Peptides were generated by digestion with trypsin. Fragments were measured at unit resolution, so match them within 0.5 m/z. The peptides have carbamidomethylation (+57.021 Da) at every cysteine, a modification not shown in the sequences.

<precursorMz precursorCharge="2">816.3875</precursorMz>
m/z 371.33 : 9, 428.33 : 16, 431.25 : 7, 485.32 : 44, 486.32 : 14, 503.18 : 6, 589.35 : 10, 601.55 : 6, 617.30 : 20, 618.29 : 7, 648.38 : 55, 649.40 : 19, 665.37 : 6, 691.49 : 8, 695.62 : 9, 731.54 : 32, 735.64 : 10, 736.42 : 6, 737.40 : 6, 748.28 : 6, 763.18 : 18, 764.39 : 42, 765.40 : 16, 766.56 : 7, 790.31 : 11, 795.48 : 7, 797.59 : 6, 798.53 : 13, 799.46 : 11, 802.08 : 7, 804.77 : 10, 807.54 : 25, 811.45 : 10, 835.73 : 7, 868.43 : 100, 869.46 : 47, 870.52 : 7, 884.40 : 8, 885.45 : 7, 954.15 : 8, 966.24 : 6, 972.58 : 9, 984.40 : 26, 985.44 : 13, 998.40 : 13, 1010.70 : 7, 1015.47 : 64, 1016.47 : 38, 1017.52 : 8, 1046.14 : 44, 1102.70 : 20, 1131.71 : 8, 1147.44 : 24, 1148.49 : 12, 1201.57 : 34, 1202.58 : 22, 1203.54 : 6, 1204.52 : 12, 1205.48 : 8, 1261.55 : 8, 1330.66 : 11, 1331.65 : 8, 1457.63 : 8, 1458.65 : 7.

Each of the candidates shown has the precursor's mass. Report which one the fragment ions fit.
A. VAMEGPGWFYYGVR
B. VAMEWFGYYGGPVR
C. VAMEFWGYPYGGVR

B, VAMEWFGYYGGPVR. How many b and y ions does each candidate match? 9 for A, 21 for B and 13 for C.

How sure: almost certain, 99%
Fragment matches: y8 868.43, y9 1015.47, y6 648.38, y8 isotope 869.46, y5 485.32, b6 764.39, y9 isotope 1016.47, y10 1201.57, y12^2+ 731.54, b8 984.40, precursor-H2O^2+ 807.54, b9 1147.44, y10 isotope 1202.58, b5 617.30, y6 isotope 649.40, y4 428.33, b6 isotope 765.40, y5 isotope 486.32, b8 isotope 985.44, y9-NH3 998.40, b9 isotope 1148.49, b10 1204.52, y11 1330.66, y7 811.45, a5 589.35, y3 371.33, y11 isotope 1331.65, b10 isotope 1205.48, b13 1457.63, b11 1261.55, b13 isotope 1458.65, b4 431.25, b5 isotope 618.29, y10^2+ 601.55